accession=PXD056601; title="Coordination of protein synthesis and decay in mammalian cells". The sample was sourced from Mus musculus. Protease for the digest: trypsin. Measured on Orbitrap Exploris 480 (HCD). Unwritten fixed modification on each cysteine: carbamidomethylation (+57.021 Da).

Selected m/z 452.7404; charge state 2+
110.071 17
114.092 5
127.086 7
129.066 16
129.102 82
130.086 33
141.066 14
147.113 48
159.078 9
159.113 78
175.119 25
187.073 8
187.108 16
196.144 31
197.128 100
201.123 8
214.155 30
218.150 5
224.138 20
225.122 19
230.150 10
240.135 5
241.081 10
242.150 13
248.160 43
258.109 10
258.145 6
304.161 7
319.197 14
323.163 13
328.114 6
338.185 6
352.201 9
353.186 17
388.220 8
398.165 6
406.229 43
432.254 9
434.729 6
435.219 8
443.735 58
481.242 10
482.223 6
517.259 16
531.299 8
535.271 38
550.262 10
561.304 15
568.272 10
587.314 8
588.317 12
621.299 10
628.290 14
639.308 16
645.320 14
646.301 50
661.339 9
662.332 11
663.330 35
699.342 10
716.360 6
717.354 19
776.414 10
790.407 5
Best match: QLQESATK (0.99)
Elemental formula: C37H65N11O15 | Theoretical neutral mass: 903.4662 Da | Matched intensity: 57% | Cleavages seen: 7 of 7 | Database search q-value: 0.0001 | Source protein: HAUS augmin-like complex subunit 7 (Haus7, Q8BKT8) | Residues: 219-226 | Neutral mass: 903.466 Da
Annotation:
147.113  y1 +K
248.160  y2 +T
319.197  y3 +A
406.229  y4 +S
535.271  y5 +E
663.330  y6 +Q
776.414  y7 +L
242.150  b2 +QL
129.102  y1-H2O
130.086  y1-NH3
230.150  y2-H2O
388.220  y4-H2O
517.259  y5-H2O
645.320  y6-H2O
646.301  y6-NH3
323.163  y6-H2O++
224.138  b2-H2O
225.122  b2-NH3
352.201  b3-H2O
353.186  b3-NH3
481.242  b4-H2O
482.223  b4-NH3
568.272  b5-H2O
639.308  b6-H2O
214.155  a2
443.735  prec-H2O++
141.066  internal SA-H2O
159.078  internal SA
258.109  internal QE